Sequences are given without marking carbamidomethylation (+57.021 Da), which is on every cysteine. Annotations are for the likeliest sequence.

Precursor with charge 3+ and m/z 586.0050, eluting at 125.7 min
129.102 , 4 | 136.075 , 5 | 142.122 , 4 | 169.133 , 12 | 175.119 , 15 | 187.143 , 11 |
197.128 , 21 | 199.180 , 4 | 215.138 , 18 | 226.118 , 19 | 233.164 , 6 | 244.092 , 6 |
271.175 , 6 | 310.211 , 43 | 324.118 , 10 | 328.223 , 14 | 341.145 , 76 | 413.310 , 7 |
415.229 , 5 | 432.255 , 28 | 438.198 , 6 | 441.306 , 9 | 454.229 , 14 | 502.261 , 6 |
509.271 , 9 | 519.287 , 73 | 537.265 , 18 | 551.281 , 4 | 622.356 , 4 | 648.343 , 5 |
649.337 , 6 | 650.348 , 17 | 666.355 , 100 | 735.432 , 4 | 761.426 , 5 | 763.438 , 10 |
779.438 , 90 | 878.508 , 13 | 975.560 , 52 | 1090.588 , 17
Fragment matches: 175.119 y1 | 432.255 y4 | 519.287 y5 | 666.355 y6 | 779.438 y7 | 975.560 y9 | 1090.588 y10 | 215.138 b2 | 328.223 b3 | 441.306 b4 | 271.175 y2-NH3 | 415.229 y4-NH3 | 502.261 y5-NH3 | 648.343 y6-H2O | 761.426 y7-H2O | 197.128 b2-H2O | 310.211 b3-H2O | 763.438 b7-H2O | 187.143 a2 | 413.310 a4 | 226.118 int. PQ | 244.092 int. QD | 341.145 int. PQD | 438.198 int. PQDP | 454.229 int. LPQD | 537.265 int. PQDPV | 650.348 int. PQDPVL
Best hit: LTILPQDPVLFSGSLR - likely or ITIIPQDPVLFSGSLR - unlikely
Leucine and isoleucine cannot be told apart here.

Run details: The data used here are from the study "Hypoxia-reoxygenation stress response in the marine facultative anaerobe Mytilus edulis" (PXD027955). Sample: Mytilus edulis. Sample conditions: material: digestive gland mitochondria; extract: phosphoprotein enrichment; treatment: hypoxia-reoxygenation (10 min anoxia, 15 min reoxygenation). Proteins were subjected to digestion with trypsin. The data come from Q Exactive.